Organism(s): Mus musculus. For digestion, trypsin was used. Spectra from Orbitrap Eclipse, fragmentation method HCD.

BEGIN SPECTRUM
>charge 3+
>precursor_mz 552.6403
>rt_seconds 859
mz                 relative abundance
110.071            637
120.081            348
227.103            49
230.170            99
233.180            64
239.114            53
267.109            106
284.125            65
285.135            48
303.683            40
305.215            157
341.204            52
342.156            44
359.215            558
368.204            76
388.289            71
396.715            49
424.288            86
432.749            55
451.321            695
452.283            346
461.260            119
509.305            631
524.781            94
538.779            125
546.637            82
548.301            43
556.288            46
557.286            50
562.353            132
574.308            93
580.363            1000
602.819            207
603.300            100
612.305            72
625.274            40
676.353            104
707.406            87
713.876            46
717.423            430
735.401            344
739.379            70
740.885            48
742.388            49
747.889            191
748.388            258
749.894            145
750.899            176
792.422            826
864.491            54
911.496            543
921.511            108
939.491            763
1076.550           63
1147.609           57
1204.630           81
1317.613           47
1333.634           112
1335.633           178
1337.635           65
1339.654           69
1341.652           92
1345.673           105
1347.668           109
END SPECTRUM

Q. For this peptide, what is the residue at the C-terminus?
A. K, that is, lysine.

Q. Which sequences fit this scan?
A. (+304.21)-FGPEGFHEK(+304.21) 0.99

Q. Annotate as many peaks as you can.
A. {"110.071": "immonium H", "120.081": "immonium F", "227.103": "internal PE", "239.114": "internal HE-28", "267.109": "internal HE", "284.125": "internal GPE", "285.135": "internal FH", "305.215": "cleaved tag", "342.156": "internal GFH", "359.215": "y3^2", "424.288": "a1", "432.749": "y4^2", "451.321": "y1", "452.283": "b1", "461.260": "y5^2", "509.305": "b2", "538.779": "b7^2", "546.637": "precursor-18^3", "562.353": "y2-18", "574.308": "y7^2", "580.363": "y2", "602.819": "y8^2", "603.300": "b8^2", "707.406": "a4", "717.423": "y3", "735.401": "b4", "792.422": "b5", "864.491": "y4", "911.496": "a6", "921.511": "y5", "939.491": "b6", "1076.550": "b7", "1147.609": "y7", "1204.630": "y8"}

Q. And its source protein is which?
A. Paxillin (Pxn, Q8VI36), residues 450 to 458.